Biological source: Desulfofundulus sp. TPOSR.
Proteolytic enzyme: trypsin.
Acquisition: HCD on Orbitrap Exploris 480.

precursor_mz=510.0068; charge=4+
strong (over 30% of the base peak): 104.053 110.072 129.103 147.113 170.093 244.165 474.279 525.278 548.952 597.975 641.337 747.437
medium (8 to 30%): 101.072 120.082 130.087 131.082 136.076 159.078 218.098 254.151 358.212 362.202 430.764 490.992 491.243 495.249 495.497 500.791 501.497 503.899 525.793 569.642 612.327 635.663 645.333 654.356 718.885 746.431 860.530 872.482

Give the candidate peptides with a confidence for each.
1) NMFAHESGIHADGALKNPK [secure, 99%]

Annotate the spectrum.
y1	147.113
y2	244.165
y3	358.212
y10^2+	525.793
y13^2+	654.356
y14^2+	718.885
y15^3+	525.278
y16^3+	548.952
y17^3+	597.975
y1-H2O	129.103
y1-NH3	130.087
a2	218.098
immonium M	104.053
immonium H	110.072
immonium F	120.082

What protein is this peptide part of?
Homocitrate synthase (nifV, A0A6N7IQ17, Desulfofundulus thermobenzoicus), residues 288 to 306 (shared; other genes: 1).

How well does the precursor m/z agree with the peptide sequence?
Expected m/z 510.0047; deviation +4.1 ppm.

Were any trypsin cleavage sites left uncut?
It contains 1, located after K16.

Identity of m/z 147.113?
You are looking at y1 at m/z 147.113, which corresponds to the last residue (K), charge 1+.